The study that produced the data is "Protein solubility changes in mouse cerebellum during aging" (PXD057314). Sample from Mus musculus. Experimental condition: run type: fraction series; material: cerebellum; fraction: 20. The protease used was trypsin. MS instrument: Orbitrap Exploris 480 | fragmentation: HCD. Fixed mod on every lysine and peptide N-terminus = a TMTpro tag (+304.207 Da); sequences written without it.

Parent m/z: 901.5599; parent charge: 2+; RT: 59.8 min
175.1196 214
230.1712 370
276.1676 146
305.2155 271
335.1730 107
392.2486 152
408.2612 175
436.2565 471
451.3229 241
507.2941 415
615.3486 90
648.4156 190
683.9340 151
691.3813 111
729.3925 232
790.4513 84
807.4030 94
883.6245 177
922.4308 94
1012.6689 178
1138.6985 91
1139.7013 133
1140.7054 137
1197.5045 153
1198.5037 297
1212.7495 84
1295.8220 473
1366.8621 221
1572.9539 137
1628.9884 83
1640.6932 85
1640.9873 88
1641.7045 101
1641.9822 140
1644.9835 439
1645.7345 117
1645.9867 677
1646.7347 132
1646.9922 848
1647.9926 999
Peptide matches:
1. MAPSVEKK	99%
Modifications: only the fixed ones
Theoretical neutral mass: 1801.0953 Da
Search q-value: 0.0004
Source protein: Cytoplasmic dynein 1 heavy chain 1 (Dync1h1, Q9JHU4)
Protein's organism: Mus musculus
Order not fixed by the main ion series: P3-S4
Interpreted peaks:
intact tag	305.2155
a1	408.2612
b1	436.2565
y1	451.3229
b2	507.2941
y6^2+	648.4156
y7^2+	683.9340
b4	691.3813
b5	790.4513
y2	883.6245
y3	1012.6689
y6	1295.8220
y7	1366.8621